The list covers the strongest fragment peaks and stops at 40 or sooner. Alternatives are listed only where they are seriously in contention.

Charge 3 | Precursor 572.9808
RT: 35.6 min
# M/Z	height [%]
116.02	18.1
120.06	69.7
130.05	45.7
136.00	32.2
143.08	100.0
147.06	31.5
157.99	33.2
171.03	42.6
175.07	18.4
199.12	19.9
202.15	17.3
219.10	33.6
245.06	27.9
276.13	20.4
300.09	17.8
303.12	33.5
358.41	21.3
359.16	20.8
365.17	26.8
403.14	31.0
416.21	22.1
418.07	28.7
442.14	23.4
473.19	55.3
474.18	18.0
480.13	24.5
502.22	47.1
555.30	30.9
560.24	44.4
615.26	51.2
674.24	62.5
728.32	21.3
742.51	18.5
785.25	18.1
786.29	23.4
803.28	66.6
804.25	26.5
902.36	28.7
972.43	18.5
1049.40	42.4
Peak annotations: 120.06 Imm-F, 143.08 a2, 157.99 y1-NH3, 171.03 b2, 175.07 y1, 300.09 b3, 303.12 y3, 416.21 y4, 442.14 b5, 473.19 y5, 474.18 y5 isotope, 555.30 b6, 560.24 y6, 674.24 y7, 786.29 y8-NH3, 803.28 y8, 804.25 y8 isotope, 902.36 y9, 1049.40 y10
Sequence: GLEAALIFVENSGLAGR
Est. probability: 99%
Chemical formula: C76H125N21O24
Calculated mass: 1715.9206 Da
Error: -0.0 ppm
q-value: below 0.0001
Measured neutral mass: 1715.921 Da
Residues whose order the peaks leave open: G1-L2, A15-G16

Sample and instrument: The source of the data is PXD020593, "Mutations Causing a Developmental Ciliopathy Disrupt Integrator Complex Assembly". Organisms in this study: Drosophila melanogaster and Homo sapiens. Conditions of this sample: strain: S2. The digesting enzyme was trypsin. Spectrometer: Orbitrap Fusion. MS2 resolution: low (0.5 m/z tolerance).